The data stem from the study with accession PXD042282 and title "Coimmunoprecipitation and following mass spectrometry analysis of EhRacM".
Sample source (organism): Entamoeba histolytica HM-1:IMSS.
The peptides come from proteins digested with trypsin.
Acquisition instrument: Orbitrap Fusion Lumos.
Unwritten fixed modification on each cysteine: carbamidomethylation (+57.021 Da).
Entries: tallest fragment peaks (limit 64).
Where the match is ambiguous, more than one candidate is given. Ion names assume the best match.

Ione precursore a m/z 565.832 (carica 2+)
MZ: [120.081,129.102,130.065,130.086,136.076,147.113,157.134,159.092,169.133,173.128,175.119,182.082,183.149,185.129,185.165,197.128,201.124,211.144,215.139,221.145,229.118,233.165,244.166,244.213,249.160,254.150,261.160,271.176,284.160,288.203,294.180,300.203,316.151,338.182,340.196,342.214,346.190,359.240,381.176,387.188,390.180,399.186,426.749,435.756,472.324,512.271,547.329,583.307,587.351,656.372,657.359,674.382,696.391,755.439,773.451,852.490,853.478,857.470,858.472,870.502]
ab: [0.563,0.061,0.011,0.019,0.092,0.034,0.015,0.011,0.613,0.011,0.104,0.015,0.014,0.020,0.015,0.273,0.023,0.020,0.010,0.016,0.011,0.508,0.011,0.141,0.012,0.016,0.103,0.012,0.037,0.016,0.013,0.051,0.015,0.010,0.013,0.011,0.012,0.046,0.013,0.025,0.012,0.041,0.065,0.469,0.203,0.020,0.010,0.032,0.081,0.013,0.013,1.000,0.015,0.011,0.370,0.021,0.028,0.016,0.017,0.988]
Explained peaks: y1 = 175.119, y2 = 288.203, y3 = 359.240, y4 = 472.324, y5 = 587.351, y5(2+) = 294.180, y6 = 674.382, y7 = 773.451, y8 = 870.502, y8(2+) = 435.756, b2 = 261.160, y2-NH3 = 271.176, y3-NH3 = 342.214, y6-H2O = 656.372, y6-NH3 = 657.359, y7-H2O = 755.439, y8-H2O = 852.490, y8-NH3 = 853.478, y8-H2O(2+) = 426.749, a2 = 233.165, LA-CO internal = 157.134, PV-CO internal = 169.133, LP-CO internal = 183.149, LA internal = 185.129, PV internal = 197.128, DL-CO internal = 201.124, LP internal = 211.144, DL internal = 229.118, PVS internal = 284.160, SDL internal = 316.151, SDLA internal = 387.188, PVSD internal = 399.186, PVSDL internal = 512.271, PVSDLA internal = 583.307, F immonium = 120.081
Best match: FLPVSDLAIR 99%
Modifications: none | Intensity explained: 90% | Bonds covered: 8 of 9 | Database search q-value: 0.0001 | Precursor neutral mass: 1129.649 Da